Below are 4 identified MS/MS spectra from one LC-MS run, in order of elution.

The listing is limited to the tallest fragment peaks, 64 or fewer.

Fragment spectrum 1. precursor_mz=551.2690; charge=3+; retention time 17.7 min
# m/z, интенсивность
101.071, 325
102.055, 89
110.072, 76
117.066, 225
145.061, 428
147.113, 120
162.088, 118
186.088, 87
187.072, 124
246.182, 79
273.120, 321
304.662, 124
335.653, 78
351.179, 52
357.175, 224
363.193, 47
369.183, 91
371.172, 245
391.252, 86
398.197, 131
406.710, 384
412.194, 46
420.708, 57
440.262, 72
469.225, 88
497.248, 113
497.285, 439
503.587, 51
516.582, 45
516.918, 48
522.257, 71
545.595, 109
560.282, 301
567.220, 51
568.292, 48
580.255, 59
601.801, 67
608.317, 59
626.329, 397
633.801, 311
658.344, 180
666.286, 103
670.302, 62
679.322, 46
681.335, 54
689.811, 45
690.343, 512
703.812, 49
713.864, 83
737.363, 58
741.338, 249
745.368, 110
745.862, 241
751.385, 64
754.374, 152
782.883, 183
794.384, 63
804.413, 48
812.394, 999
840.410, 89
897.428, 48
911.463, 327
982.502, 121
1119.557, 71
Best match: SGQIM(ox)HAVGEEGGHVK (99%)
Molecular formula: C68H110N22O24S
Mass error: +4.1 ppm
Source protein: Titin (TTN, Q8WZ42)
Protein's organism: Homo sapiens
Observed mass: 1650.785 Da
Ion assignments: 101.07 [Q immonium] | 102.06 [E immonium] | 110.07 [H immonium] | 117.07 [a2] | 145.06 [b2] | 147.11 [y1] | 186.09 [int GQ] | 187.07 [int GE] | 246.18 [y2] | 273.12 [b3] | 304.66 [y6-18(2+)] | 335.65 [b6(2+)] | 351.18 [int GGHV] | 371.17 [b7(2+)] | 412.19 [b8-17(2+)] | 420.71 [b8(2+)] | 440.26 [y4] | 469.23 [int IM(ox)HA] | 497.29 [y5] | 522.26 [y15(3+)] | 545.60 [p-17(3+)] | 560.28 [y11(2+)] | 601.80 [y12-64(2+)] | 608.32 [y6-18] | 626.33 [y6] | 633.80 [y12(2+)] | 658.34 [y13-64(2+)] | 670.30 [b6] | 681.34 [y13-18(2+)] | 690.34 [y13(2+)] | 703.81 [b14(2+)] | 737.36 [y7-18] | 741.34 [b7] | 745.37 [y14-18(2+)] | 745.86 [y14-17(2+)] | 754.37 [y14(2+)] | 782.88 [y15(2+)] | 794.38 [y8-18] | 812.39 [y8] | 840.41 [b8] | 897.43 [b9] | 911.46 [y9] | 982.50 [y10] | 1119.56 [y11]

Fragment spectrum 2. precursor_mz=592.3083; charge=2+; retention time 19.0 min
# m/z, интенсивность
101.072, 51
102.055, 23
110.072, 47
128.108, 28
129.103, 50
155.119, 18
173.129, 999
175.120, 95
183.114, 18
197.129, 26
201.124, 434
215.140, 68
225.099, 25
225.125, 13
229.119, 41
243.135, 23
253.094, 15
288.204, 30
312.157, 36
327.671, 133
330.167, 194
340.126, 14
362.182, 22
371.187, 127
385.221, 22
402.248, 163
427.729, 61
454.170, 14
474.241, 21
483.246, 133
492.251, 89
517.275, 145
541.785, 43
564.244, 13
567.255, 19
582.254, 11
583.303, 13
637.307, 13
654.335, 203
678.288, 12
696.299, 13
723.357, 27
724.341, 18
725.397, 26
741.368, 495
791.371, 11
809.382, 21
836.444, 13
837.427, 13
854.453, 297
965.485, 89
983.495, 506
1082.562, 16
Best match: TVELSHDNIR (99%)
Molecular formula: C49H82N16O18
Mass error: +2.3 ppm
Source protein: Titin (TTN, Q8WZ42)
Protein's organism: Homo sapiens
Observed mass: 1182.602 Da
Ion assignments: 102.06 [E immonium] | 110.07 [H immonium] | 173.13 [a2] | 175.12 [y1] | 183.11 [b2-18] | 201.12 [b2] | 215.14 [int EL-28] | 225.10 [int SH] | 225.13 [int EL-18] | 229.12 [int VE] | 243.14 [int EL] | 253.09 [int HD] | 288.20 [y2] | 312.16 [b3-18] | 327.67 [y5(2+)] | 330.17 [b3] | 340.13 [int SHD] | 362.18 [y6-18(2+)] | 371.19 [y6(2+)] | 385.22 [y3-17] | 402.25 [y3] | 427.73 [y7(2+)] | 454.17 [int SHDN] | 483.25 [y8-18(2+)] | 492.25 [y8(2+)] | 517.28 [y4] | 541.79 [y9(2+)] | 583.30 [p-18(2+)] | 637.31 [y5-17] | 654.34 [y5] | 723.36 [y6-18] | 724.34 [y6-17] | 741.37 [y6] | 836.44 [y7-18] | 837.43 [y7-17] | 854.45 [y7] | 965.49 [y8-18] | 983.50 [y8] | 1082.56 [y9]

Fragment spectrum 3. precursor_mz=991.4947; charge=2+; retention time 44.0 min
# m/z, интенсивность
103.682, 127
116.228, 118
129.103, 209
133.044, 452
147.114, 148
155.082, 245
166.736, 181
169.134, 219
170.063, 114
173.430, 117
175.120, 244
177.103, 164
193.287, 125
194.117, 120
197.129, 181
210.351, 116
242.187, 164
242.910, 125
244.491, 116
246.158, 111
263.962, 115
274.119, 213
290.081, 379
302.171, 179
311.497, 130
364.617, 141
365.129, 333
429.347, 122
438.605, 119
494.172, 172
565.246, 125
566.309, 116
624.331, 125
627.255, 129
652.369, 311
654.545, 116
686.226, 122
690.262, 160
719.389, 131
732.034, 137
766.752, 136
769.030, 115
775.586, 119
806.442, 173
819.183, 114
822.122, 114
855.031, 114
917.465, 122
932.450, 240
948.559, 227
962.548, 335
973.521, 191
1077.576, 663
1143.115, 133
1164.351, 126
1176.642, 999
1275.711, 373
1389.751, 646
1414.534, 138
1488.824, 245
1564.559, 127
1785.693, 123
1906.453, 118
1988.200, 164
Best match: GFC(cam)Q(deam)VNVVDRPGPPVGPVS (99%)
Molecular formula: C87H136N24O27S
Mass error: +1.1 ppm
Source protein: Titin (TTN, Q8WZ42)
Protein's organism: Homo sapiens
Observed mass: 1980.975 Da
Ion assignments: 133.04 [C(cam) immonium] | 177.10 [a2] | 302.17 [y3] | 365.13 [b3] | 494.17 [b4] | 652.37 [y7] | 690.26 [b6-17] | 806.44 [y9] | 962.55 [y10] | 1077.58 [y11] | 1176.64 [y12] | 1275.71 [y13] | 1389.75 [y14] | 1488.82 [y15]

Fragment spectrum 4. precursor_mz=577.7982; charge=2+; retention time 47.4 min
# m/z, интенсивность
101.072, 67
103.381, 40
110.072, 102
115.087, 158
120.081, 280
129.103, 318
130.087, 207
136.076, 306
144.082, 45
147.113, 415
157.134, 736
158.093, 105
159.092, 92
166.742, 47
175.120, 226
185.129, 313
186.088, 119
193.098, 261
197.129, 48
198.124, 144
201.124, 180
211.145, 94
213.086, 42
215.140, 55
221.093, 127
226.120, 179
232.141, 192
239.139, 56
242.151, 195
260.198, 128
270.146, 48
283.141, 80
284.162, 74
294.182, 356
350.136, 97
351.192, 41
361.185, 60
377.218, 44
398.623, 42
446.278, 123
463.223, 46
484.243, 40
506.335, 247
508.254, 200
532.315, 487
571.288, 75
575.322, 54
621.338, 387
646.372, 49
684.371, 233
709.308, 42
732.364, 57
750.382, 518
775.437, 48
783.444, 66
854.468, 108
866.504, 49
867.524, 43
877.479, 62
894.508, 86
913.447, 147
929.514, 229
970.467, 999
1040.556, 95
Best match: ALGYELFEGR (99%)
Molecular formula: C53H79N13O16
Mass error: +4.4 ppm
Observed mass: 1153.582 Da
Ion assignments: 120.08 [F immonium] | 136.08 [Y immonium] | 157.13 [a2] | 158.09 [y1-17] | 175.12 [y1] | 185.13 [b2] | 193.10 [int GY-28] | 221.09 [int GY] | 232.14 [y2] | 242.15 [b3] | 350.14 [int GYE] | 361.19 [y3] | 463.22 [int LGYE] | 508.25 [y4] | 621.34 [y5] | 732.36 [y6-18] | 750.38 [y6] | 913.45 [y7] | 970.47 [y8]

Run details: In terms of species, the sample is from Homo sapiens. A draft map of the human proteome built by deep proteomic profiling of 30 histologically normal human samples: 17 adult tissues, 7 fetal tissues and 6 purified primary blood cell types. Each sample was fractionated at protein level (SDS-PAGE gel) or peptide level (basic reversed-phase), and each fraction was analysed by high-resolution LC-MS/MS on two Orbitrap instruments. Sample conditions: clinical group: histologically normal; time: adult; material: heart; extract: basic reversed-phase peptide fractionation; method: basic reversed-phase fractionation, LTQ Orbitrap Velos; fraction: 26. Peptides were fragmented with HCD.